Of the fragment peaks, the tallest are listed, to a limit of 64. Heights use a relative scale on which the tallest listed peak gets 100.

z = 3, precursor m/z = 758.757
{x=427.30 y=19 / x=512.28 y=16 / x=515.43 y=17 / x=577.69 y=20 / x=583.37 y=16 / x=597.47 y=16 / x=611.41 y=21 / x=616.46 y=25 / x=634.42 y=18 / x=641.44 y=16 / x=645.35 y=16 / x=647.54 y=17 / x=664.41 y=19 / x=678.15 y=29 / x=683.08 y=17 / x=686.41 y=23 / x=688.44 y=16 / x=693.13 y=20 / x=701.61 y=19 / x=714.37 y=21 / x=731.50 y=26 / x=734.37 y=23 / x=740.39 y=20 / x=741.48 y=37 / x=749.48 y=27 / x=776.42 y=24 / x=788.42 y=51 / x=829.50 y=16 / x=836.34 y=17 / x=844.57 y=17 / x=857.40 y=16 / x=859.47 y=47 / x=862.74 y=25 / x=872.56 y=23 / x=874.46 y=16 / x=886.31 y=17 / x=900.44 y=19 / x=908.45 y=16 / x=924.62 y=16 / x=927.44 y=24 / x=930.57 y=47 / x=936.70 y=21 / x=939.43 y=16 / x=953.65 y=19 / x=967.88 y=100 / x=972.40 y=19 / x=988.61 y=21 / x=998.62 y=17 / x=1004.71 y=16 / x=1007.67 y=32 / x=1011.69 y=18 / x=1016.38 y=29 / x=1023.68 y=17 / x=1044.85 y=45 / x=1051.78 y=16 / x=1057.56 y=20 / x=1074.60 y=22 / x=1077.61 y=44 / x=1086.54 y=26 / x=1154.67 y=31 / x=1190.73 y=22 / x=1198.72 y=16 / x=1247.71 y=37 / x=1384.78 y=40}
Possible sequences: unidentified
Observed mass: 2273.249 Da

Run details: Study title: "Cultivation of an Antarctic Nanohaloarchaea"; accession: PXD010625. Recorded for this sample: run type: fraction series; organism: Candidatus Nanohaloarchaeum antarcticus with Halorubrum lacusprofundi (enrichment co-culture); material: cells (whole cell protein extract); extract: SDS-PAGE gel slice, in-gel trypsin digest; fraction: gel slice below 52 kDa. Cleaved with trypsin. Tandem mass spectra were obtained on Orbitrap Fusion Lumos. Expect fragment mass errors of up to 0.5 m/z.